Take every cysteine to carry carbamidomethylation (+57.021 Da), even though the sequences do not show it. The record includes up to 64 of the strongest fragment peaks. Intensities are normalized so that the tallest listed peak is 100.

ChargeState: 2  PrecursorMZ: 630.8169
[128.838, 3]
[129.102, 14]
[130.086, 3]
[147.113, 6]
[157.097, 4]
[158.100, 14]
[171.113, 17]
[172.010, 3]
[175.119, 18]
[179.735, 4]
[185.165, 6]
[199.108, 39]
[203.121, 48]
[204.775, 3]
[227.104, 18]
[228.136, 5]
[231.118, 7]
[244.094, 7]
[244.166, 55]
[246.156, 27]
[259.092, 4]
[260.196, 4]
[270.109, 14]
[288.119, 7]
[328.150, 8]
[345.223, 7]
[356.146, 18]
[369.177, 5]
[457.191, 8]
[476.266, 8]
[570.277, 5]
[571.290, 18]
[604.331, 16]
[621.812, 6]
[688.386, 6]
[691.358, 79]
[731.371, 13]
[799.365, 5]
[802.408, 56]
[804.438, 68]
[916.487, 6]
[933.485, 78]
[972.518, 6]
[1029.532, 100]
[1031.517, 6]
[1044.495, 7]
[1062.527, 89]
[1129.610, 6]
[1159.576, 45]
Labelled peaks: 175.119 [y1] | 345.223 [y3] | 476.266 [y4] | 604.331 [y5] | 691.358 [y6] | 804.438 [y7] | 933.485 [y8] | 1062.527 [y9] | 1159.576 [y10] | 199.108 [b2] | 328.150 [b3] | 457.191 [b4] | 570.277 [b5] | 571.290 [y10-H2O++] | 171.113 [a2] | 621.812 [precursor-H2O++] | 227.104 [internal PE] | 259.092 [internal EE] | 356.146 [internal PEE]
Candidate sequences:
1) TPEELSQMGIR | very high
Modified residues: none | Formula: C52H89N15O19S | Calculated mass: 1259.6180 Da | Mass error: +1.0 ppm | Matched intensity: 55% | Backbone bonds with an ion: 9 of 10 | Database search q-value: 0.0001 | Source protein: Uncharacterized protein LOC113505192 isoform X1 (LOC113505192, A0A7E5WTG3) | Protein positions: 1242-1252 | Organism: Trichoplusia ni | Observed mass: 1259.619 Da

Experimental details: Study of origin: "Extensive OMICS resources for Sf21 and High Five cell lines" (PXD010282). The study covers Spodoptera frugiperda and Trichoplusia ni. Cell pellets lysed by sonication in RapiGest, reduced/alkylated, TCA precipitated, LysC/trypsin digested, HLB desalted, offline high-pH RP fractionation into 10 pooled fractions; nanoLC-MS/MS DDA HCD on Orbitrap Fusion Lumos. Sample details: strain: High Five; material: cells; extract: tryptic peptides, high pH reversed-phase prefractionated; method: MaxQuant Andromeda peak list, HCD FTMS. The digesting enzyme was trypsin. Fragment m/z values are singly charged equivalents where a charge could be assigned, and as recorded otherwise.